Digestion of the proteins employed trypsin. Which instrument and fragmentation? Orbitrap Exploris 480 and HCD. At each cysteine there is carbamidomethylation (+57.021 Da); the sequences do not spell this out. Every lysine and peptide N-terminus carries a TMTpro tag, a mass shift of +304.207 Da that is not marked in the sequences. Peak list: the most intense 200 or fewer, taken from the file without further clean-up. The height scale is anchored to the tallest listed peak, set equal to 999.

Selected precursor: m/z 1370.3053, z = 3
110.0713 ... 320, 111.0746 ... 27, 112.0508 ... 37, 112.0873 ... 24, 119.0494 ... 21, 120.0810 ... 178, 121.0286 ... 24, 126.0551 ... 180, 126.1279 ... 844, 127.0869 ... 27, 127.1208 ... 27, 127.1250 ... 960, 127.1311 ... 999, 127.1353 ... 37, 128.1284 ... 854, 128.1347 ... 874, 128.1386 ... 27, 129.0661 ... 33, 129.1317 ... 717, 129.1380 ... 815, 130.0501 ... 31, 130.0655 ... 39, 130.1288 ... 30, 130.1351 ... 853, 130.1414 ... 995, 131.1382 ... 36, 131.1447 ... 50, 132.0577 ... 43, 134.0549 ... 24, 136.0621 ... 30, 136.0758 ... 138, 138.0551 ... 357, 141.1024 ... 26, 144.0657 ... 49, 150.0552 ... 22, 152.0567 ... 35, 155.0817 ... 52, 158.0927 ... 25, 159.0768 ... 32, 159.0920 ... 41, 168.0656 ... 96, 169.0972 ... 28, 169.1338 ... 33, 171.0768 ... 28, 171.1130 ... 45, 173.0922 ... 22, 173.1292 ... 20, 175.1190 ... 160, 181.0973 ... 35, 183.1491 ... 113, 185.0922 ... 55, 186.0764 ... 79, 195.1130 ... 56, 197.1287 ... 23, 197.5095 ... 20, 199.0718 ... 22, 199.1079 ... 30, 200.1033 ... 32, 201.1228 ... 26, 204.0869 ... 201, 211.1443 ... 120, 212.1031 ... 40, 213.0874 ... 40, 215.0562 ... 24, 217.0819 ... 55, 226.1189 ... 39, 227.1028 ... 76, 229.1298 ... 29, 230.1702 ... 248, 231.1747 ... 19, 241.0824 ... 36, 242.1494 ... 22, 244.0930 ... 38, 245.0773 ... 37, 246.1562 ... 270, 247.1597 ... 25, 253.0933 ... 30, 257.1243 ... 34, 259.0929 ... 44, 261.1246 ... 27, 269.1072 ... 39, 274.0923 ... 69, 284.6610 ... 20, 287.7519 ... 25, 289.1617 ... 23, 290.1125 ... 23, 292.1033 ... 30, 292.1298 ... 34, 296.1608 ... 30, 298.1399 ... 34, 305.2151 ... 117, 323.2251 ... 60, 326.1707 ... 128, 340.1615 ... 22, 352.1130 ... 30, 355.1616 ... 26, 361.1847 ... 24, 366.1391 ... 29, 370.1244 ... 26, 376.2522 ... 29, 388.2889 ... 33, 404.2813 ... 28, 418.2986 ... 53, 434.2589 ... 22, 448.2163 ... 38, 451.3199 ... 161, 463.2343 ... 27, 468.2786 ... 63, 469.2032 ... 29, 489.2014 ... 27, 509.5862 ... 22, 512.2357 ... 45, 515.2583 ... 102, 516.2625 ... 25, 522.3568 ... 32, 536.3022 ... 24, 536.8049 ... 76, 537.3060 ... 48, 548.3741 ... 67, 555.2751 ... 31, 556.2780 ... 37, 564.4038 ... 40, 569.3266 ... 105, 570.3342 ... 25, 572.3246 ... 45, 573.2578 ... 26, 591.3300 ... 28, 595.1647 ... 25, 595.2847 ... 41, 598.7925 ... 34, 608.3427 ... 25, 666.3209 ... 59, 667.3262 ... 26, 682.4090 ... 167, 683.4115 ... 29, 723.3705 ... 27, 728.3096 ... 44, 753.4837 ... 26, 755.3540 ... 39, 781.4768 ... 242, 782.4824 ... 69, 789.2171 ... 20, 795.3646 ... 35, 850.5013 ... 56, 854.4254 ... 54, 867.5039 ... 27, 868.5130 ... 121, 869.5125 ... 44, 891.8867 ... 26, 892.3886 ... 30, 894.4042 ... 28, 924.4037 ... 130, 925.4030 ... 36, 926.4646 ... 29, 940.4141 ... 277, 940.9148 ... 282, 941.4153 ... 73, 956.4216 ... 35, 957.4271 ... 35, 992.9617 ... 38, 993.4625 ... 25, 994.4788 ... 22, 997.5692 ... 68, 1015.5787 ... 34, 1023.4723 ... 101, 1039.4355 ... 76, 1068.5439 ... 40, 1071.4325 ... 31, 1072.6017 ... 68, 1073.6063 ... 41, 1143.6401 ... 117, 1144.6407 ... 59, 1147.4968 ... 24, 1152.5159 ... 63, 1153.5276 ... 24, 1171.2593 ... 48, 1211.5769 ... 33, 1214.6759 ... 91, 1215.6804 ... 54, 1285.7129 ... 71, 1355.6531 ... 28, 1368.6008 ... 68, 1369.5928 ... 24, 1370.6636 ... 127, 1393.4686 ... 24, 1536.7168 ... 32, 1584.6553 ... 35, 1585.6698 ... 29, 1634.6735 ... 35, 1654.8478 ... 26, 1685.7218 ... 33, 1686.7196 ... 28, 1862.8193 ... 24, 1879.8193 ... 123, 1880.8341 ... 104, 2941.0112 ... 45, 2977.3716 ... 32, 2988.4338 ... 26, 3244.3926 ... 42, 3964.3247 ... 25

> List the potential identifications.
YTLVSFGAAAGTGAEEEDGVPPTSESELDEEAFSDAR [firm, 99%]

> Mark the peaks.
175.1190 is y1, 246.1562 is y2, 361.1847 is y3, 181.0973 is y3 2+, 448.2163 is y4, 595.2847 is y5, 666.3209 is y6, 795.3646 is y7, 924.4037 is y8, 1039.4355 is y9, 1152.5159 is y10, 1368.6008 is y12, 1584.6553 is y14, 1685.7218 is y15, 891.8867 is y16 2+, 1879.8193 is y17, 940.4141 is y17 2+, 468.2786 is b1, 569.3266 is b2, 682.4090 is b3, 781.4768 is b4, 868.5130 is b5, 1015.5787 is b6, 1072.6017 is b7, 1143.6401 is b8, 1214.6759 is b9, 1285.7129 is b10, 158.0927 is y1-NH3, 229.1298 is y2-NH3, 850.5013 is b5-H2O, 997.5692 is b6-H2O, 753.4837 is a4, 200.1033 is int. GAA, 292.1298 is int. SFG, 296.1608 is int. PPT, 512.2357 is int. PPTSE, 112.0873 is Imm-R-NH3, 120.0810 is Imm-F, 136.0758 is Imm-Y, 305.2151 is tag ion, 126.1279 is reporter, 127.1208 is reporter, 127.1250 is reporter, 127.1311 is reporter, 127.1353 is reporter, 128.1284 is reporter, 128.1347 is reporter, 128.1386 is reporter, 129.1317 is reporter, 129.1380 is reporter, 130.1288 is reporter, 130.1351 is reporter, 130.1414 is reporter, 131.1382 is reporter, 131.1447 is reporter, 247.1597 is y2 iso1, 570.3342 is b2 iso1, 667.3262 is y6 iso1, 683.4115 is b3 iso1, 782.4824 is b4 iso1, 869.5125 is b5 iso1, 892.3886 is y16 2+ iso1, 925.4030 is y8 iso1, 940.9148 is y17 2+ iso1, 941.4153 is y17 2+ iso2, 1073.6063 is b7 iso1, 1144.6407 is b8 iso1, 1153.5276 is y10 iso1, 1215.6804 is b9 iso1, 1369.5928 is y12 iso1, 1585.6698 is y14 iso1, 1686.7196 is y15 iso1, 1880.8341 is y17 iso1

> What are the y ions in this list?
y1, y2, y3, y4, y5, y6, y7, y8, y9, y10, y12, y14, y15, y16 and y17.

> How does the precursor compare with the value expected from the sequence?
+1.4 ppm, based on a calculated m/z of 1370.3033.

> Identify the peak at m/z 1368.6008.
The m/z 1368.6008 peak is y12, meaning the last 12 residues (SELDEEAFSDAR), charge 1+.